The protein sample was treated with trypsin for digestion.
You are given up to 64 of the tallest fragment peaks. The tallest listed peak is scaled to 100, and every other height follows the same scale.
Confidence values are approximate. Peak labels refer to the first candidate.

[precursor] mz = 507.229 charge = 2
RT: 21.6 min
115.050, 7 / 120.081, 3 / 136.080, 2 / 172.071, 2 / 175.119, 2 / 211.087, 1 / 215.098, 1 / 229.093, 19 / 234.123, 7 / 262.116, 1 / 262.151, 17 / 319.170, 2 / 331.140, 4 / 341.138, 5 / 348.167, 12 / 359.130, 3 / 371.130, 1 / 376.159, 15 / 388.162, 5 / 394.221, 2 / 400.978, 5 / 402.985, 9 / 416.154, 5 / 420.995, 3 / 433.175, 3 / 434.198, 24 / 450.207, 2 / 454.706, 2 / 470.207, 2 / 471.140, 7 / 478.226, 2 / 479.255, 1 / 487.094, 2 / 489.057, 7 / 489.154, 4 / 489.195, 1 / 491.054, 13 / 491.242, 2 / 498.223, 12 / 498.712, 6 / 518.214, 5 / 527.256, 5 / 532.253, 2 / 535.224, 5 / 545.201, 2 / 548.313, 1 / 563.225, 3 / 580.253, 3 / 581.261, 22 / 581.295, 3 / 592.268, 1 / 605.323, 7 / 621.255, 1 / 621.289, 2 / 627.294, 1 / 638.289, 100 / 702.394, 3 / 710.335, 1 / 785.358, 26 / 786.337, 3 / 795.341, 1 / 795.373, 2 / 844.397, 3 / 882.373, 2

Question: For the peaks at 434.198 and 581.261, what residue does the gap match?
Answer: Spacing 147.063 -> phenylalanine (F), residue mass 147.068.

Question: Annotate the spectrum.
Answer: y1 +R (175.12) | y2 +S (262.15) | y4 +GD (434.20) | y5 +F (581.26) | y6 +G (638.29) | y7 +F (785.36) | y8^2 +N (450.21) | b2 +GG (115.05) | b3 +N (229.09) | b4 +F (376.16) | b6 +GF (580.25) | y6-NH3 (621.26) | y8-NH3 (882.37) | y9-NH3^2 (470.21) | b4-NH3 (359.13) | b5-NH3 (416.15) | b6-NH3 (563.23) | a4 (348.17) | parent-H2O^2 (498.22) | parent-NH3^2 (498.71) | int(GN) (172.07) | imm. F (120.08)

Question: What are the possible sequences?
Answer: GGNFGFGDSR
Conf.: confident
Runners-up: none found

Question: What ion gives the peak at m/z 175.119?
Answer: The peak at m/z 175.119 is assigned to y1, which represents the last residue (R), charge 1+.